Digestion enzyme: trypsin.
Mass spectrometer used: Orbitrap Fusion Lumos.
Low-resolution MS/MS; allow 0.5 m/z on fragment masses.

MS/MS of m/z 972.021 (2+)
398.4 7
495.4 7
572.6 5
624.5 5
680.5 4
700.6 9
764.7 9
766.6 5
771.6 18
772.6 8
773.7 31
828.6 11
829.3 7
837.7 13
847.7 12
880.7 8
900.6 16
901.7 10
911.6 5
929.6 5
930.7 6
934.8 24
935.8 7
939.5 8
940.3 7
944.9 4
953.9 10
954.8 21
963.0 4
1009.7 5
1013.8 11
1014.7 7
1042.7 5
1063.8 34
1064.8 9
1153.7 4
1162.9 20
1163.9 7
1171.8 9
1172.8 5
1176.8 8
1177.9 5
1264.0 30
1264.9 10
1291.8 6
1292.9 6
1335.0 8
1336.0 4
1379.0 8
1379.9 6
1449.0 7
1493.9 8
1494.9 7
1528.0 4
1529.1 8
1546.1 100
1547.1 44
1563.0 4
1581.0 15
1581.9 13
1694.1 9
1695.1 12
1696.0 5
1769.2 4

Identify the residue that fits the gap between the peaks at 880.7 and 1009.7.
The match is glutamate (E): gap 129.0, residue mass 129.0.

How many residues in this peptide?
18 amino acid residues.

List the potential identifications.
IGVQPNATVESFQNAVLR
Reliability: secure
Other contenders: none

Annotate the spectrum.
398.4 b4, 495.4 b5, 572.6 y5, 680.5 b7, 700.6 y6, 764.7 b8-NH3 or y14-H2O++, 773.7 y14++, 828.6 y15-H2O++, 837.7 y15++, 847.7 y7, 880.7 b9, 934.8 y8, 935.8 y8 isotope, 1009.7 b10, 1063.8 y9, 1064.8 y9 isotope, 1162.9 y10, 1163.9 y10 isotope, 1264.0 y11, 1264.9 y11 isotope, 1335.0 y12, 1336.0 y12 isotope, 1449.0 y13, 1528.0 y14-H2O, 1546.1 y14, 1547.1 y14 isotope, 1769.2 b17

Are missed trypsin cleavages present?
No missed sites.